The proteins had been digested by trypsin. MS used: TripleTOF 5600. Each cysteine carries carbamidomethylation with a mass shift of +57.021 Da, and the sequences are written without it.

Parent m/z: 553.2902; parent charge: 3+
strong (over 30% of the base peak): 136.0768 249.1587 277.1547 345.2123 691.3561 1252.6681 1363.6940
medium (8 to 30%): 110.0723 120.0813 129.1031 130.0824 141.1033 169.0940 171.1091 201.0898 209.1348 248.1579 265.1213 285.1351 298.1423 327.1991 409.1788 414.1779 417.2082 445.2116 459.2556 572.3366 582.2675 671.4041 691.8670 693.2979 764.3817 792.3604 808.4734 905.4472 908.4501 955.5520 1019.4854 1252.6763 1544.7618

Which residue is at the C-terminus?
Lysine (K)

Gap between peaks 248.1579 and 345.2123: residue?
Here the gap is 97.0544, a match for proline (P) with its residue mass of 97.0528.

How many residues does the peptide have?
The peptide is 14 residues long.

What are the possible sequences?
LYEPAEFHVINPTK
ID confidence: secure, 99%

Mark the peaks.
248.1579	y2
345.2123	y3
459.2556	y4
572.3366	y5
671.4041	y6
808.4734	y7
955.5520	y8
1252.6681	y11
691.3561	y12 2+
1544.7618	y13
277.1547	b2
129.1031	y1-H2O
327.1991	y3-H2O
1363.6940	y12-H2O
764.3817	y13-NH3 2+
249.1587	a2
285.1351	int. FH
414.1779	int. EFH
582.2675	int. PAEFH
110.0723	H immonium
120.0813	F immonium
136.0768	Y immonium

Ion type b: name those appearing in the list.
b2.

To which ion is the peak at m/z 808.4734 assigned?
The identity of the m/z 808.4734 peak is y7: the last 7 residues (HVINPTK), charge 1+.

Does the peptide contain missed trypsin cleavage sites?
The peptide contains none.

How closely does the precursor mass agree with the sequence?
m/z (calc) = 553.2910; error = -1.4 ppm.